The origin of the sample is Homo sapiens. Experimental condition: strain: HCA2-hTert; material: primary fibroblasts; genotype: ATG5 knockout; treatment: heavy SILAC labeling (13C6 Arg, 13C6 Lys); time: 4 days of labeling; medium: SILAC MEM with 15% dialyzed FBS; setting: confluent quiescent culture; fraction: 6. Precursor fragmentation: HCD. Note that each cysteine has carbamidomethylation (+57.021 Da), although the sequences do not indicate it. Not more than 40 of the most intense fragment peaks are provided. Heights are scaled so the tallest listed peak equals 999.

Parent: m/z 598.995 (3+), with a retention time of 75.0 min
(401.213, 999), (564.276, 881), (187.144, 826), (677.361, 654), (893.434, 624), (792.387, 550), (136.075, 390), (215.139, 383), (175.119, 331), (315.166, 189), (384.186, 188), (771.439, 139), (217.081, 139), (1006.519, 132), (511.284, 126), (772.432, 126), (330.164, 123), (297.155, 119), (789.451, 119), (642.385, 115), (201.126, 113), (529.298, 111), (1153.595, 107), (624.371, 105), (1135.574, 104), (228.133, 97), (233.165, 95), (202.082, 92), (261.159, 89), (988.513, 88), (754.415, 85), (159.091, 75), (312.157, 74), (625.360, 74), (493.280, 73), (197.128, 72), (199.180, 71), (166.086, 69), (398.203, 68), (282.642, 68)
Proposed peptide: TLINSLFLTDLYPER (0.99)
Modified residues: none; Explained intensity: 92%; Bonds covered: 10 of 14; Protein match: Septin-2 (SEPTIN2, Q15019); Organism: Homo sapiens; Observed mass: 1793.963 Da; Residues whose order the peaks leave open: T1-L2, I3-S5, P13-E14
Matched peaks:
mz,ion
401.213,y3
564.276,y4
187.144,a2
677.361,y5
893.434,y7
792.387,y6
136.075,imm(Y)
215.139,b2
175.119,y1
315.166,internal INS
384.186,y3-NH3
771.439,b7-H2O
217.081,internal TD
1006.519,y8
511.284,b5-H2O
330.164,internal LTD
297.155,internal INS-H2O
789.451,b7
642.385,b6
529.298,b5
1153.595,y9
624.371,b6-H2O
1135.574,y9-H2O
228.133,internal IN
233.165,internal LF-CO
202.082,internal NS
261.159,internal LF
988.513,y8-H2O
312.157,internal LTD-H2O
625.360,b6-NH3
197.128,b2-H2O
282.642,y4++